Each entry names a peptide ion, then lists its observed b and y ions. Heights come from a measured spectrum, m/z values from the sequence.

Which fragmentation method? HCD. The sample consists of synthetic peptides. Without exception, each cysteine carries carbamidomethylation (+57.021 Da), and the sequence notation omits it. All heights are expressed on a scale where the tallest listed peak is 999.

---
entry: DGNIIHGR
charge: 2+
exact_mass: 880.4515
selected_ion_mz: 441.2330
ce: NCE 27
ions:
  173.056: 56  # b2
  175.119: 80  # y1
  232.140: 324  # y2
  241.645: 33  # y4++
  287.099: 579  # b3
  298.187: 77  # y5++
  354.177: 24  # b7++
  355.209: 145  # y6++
  369.199: 744  # y3
  383.720: 260  # y7++
  400.183: 225  # b4
  482.283: 999  # y4
  513.267: 22  # b5
  595.367: 207  # y5
  650.326: 62  # b6
  709.410: 58  # y6
  766.432: 22  # y7

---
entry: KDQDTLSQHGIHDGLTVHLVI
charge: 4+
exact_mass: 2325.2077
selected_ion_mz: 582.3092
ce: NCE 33
ions:
  132.102: 701  # y1
  231.170: 630  # y2
  244.129: 156  # b2
  294.635: 38  # b5++
  372.188: 69  # b3
  394.693: 68  # b7++
  454.225: 137  # b12+++
  481.313: 139  # y4
  487.215: 369  # b4
  492.567: 399  # b13+++
  511.574: 496  # b14+++
  527.252: 112  # b9++
  549.269: 247  # b15+++
  555.762: 367  # b10++
  582.952: 629  # b16+++
  588.262: 401  # b5
  612.304: 175  # b11++
  615.974: 233  # b17+++
  661.661: 999  # b18+++
  680.834: 161  # b12++
  699.355: 125  # b19+++
  701.346: 262  # b6
  705.896: 80  # y13++
  733.378: 108  # y20+++
  738.347: 146  # b13++
  766.858: 255  # b14++
  788.378: 88  # b7
  823.400: 377  # b15++
  873.924: 684  # b16++
  916.437: 169  # b8
  923.458: 982  # b17++
  1053.496: 50  # b9
  1223.601: 51  # b11

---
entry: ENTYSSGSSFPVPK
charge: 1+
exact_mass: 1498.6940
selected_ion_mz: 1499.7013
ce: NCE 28
ions:
  244.166: 802  # y2
  440.287: 999  # y4
  508.204: 111  # b4
  587.355: 361  # y5
  595.236: 45  # b5
  674.387: 209  # y6
  761.419: 179  # y7
  818.441: 141  # y8
  826.321: 68  # b8
  905.473: 150  # y9
  913.353: 64  # b9
  992.505: 190  # y10
  1060.422: 133  # b10
  1256.543: 216  # b12

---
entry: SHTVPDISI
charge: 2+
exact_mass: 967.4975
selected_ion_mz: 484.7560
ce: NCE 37
ions:
  110.071: 95  # immonium H
  132.102: 755  # y1
  219.134: 841  # y2
  225.098: 999  # b2
  261.637: 13  # b5++
  326.146: 790  # b3
  425.214: 560  # b4
  522.267: 28  # b5
  637.294: 460  # b6
  750.378: 46  # b7
  837.410: 14  # b8

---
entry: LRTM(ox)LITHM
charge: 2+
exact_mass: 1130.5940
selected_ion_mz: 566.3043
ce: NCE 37
ions:
  150.058: 145  # y1
  259.641: 50  # b4++
  270.192: 115  # b2
  287.117: 999  # y2
  316.183: 49  # b5++
  371.240: 75  # b3
  388.165: 292  # y3
  423.249: 119  # b7++
  491.779: 61  # b8++
  518.276: 163  # b4
  614.333: 52  # y5
  631.360: 437  # b5
  744.444: 304  # b6
  845.491: 545  # b7

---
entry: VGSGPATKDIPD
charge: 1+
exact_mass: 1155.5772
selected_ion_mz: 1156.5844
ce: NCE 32
ions:
  231.098: 67  # y2
  469.241: 56  # b6
  570.288: 167  # b7
  587.304: 129  # y5
  688.351: 29  # y6
  698.383: 149  # b8
  813.410: 999  # b9
  926.494: 719  # b10
  1023.547: 28  # b11

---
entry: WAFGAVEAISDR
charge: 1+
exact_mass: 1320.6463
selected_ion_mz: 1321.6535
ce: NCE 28
ions:
  175.119: 999  # y1
  377.178: 106  # y3
  490.262: 58  # y4
  533.251: 52  # b5
  561.299: 740  # y5
  632.319: 107  # b6
  690.342: 65  # y6
  761.362: 117  # b7
  832.399: 190  # b8
  917.469: 97  # y9
  945.483: 219  # b9
  1064.537: 74  # y10
  1147.542: 188  # b11